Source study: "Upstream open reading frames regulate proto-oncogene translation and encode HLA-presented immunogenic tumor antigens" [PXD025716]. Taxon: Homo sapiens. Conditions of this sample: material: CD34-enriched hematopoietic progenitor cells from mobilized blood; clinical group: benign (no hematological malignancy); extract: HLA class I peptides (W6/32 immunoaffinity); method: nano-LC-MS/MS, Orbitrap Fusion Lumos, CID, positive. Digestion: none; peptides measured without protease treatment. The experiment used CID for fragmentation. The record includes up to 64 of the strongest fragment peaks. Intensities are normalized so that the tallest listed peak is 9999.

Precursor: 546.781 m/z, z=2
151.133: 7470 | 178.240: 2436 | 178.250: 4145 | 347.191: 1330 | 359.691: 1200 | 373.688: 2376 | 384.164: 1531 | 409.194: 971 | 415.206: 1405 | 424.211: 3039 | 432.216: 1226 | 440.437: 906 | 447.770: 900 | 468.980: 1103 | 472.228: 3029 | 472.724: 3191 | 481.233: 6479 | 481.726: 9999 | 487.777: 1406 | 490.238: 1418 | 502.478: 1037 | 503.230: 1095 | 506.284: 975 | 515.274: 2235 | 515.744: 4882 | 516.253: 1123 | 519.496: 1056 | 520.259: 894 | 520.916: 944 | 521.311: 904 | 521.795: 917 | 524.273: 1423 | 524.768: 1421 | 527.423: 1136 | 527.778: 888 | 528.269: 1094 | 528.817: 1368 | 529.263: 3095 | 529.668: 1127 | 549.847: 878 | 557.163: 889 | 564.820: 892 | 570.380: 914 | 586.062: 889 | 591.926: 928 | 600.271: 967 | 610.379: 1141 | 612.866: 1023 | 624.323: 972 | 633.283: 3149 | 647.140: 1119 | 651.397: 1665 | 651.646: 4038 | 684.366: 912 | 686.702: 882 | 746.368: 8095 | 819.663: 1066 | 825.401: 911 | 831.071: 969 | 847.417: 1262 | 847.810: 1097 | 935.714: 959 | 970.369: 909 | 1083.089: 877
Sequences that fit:
  HRDSHITNL 0.99
Elemental formula: C45H73N17O15 | Calculated monoisotopic mass: 1091.5472 Da | Explained intensity: 29% | Bonds covered: 5 of 8 | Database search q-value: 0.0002 | Protein: Coronin-7 (CORO7, P57737) | Residues: 482-490 | Neutral mass: 1091.547 Da | Order not shown by the fragments: H1-D3, S4-H5
Peak labels:
* 347.191 = y3
* 373.688 = b6^2
* 409.194 = b3
* 415.206 = b7-H2O^2
* 424.211 = b7^2
* 472.228 = b8-H2O^2
* 472.724 = b8-NH3^2
* 481.233 = b8^2
* 633.283 = b5
* 684.366 = y6
* 746.368 = b6
* 847.417 = b7